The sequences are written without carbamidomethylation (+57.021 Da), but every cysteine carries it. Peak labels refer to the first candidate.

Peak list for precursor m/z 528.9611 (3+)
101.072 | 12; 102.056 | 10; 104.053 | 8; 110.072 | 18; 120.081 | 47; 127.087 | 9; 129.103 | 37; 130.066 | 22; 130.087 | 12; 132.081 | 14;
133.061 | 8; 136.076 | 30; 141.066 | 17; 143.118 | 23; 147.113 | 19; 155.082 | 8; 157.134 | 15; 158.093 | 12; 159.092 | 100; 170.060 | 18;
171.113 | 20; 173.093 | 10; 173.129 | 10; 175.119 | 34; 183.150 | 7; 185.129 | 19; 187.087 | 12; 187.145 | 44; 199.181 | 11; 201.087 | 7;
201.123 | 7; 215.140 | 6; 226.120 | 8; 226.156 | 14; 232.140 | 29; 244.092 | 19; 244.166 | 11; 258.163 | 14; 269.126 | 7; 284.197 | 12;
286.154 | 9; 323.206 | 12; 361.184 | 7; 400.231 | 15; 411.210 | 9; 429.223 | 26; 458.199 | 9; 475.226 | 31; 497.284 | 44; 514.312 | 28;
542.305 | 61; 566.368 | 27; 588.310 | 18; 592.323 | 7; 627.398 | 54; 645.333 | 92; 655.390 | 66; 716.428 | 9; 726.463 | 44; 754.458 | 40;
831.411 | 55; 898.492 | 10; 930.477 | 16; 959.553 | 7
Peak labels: 101.072 (Q immonium), 102.056 (E immonium), 143.118 (internal-GI-28), 158.093 (y1-17), 159.092 (W immonium), 171.113 (internal-GI), 173.129 (internal-SL-28), 175.119 (y1), 201.123 (internal-SL), 232.140 (y2), 244.092 (internal-NE), 286.154 (internal-VW), 361.184 (y3), 411.210 (b4-18), 429.223 (b4), 458.199 (y4-17), 475.226 (y4), 514.312 (a5), 542.305 (b5), 588.310 (y5), 627.398 (a6), 645.333 (y6), 655.390 (b6), 726.463 (a7), 754.458 (b7), 831.411 (y7), 930.477 (y8)
Leading candidate: RGQSLIVWGINEGR (confident, 99%)
PTMs: none | Chemical formula: C69H113N23O20 | Theoretical neutral mass: 1583.8532 Da | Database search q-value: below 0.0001 | Protein match: Glutamate synthase [NADH] (en(am)-2, V5IN94) | Measured neutral mass: 1583.861 Da

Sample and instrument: Sample origin: Neurospora crassa. Experimental condition: strain: FGSC 2489; genotype: wild type; medium: Vogel's salts, pre-grown on 2% sucrose; treatment: cellobiose; dose: 0.5%; time: 2 minute. Proteins were proteolysed with trypsin. Acquisition instrument: Q Exactive.